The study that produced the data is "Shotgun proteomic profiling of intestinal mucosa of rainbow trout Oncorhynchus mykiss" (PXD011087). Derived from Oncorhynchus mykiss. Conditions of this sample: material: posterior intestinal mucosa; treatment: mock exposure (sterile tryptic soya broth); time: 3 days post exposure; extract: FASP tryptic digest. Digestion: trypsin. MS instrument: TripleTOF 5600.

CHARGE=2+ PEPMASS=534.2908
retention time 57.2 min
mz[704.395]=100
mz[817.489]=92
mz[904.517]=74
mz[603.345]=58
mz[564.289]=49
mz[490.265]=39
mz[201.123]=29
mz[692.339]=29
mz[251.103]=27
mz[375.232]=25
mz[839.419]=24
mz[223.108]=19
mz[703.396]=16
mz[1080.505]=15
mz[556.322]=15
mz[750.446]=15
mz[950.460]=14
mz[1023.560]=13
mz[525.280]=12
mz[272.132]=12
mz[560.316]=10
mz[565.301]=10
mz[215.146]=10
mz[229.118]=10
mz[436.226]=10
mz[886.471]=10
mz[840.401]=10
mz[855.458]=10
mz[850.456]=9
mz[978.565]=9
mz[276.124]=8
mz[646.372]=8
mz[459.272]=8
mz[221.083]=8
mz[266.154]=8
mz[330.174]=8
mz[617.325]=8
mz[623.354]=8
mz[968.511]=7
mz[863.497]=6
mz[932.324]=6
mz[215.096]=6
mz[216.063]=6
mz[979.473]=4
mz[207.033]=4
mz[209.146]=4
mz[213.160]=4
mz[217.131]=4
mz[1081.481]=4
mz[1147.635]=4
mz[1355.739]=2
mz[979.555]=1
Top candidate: YSLTLDSLR
Estimated confidence: 99%
PTMs: none; Formula: C47H78N12O16; Monoisotopic mass: 1066.5659 Da; Observed mass: 1066.567 Da
Fragment ions: y3+ = 375.232 | y4+ = 490.265 | y5+ = 603.345 | y6+ = 704.395 | y7+ = 817.489 | y8+ = 904.517 | b2+ = 251.103 | b5-H2O+ = 560.316 | a2+ = 223.108 | parent-H2O++ = 525.280 | internal-SL = 201.123 | internal-LD = 229.118